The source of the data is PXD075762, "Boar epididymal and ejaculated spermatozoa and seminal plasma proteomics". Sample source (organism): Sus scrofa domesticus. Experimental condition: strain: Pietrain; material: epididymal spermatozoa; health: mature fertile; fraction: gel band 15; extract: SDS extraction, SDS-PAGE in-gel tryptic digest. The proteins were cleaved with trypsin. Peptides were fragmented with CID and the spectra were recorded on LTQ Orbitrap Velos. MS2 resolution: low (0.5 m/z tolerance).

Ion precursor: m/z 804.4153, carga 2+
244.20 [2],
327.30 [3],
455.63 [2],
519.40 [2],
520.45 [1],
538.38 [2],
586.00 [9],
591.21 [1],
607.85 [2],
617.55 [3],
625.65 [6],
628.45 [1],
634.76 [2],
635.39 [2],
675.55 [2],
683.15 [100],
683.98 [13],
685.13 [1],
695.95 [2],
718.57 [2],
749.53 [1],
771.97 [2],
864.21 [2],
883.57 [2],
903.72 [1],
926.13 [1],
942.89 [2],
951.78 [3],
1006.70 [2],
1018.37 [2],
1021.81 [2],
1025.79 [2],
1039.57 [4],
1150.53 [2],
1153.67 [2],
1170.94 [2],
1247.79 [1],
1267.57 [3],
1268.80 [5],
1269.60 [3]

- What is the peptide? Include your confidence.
  DQPPPPLNFFKPNP (prob. 0.99)

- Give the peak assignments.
  b2 at 244.20, y3 at 327.30, y10^2 at 586.00, y12^2 at 683.15, y10 at 1170.94, y11 at 1267.57

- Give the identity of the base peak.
  m/z: 683.15 | Ion: y12^2 | Description: the last 12 residues (PPPPLNFFKPNP), charge 2+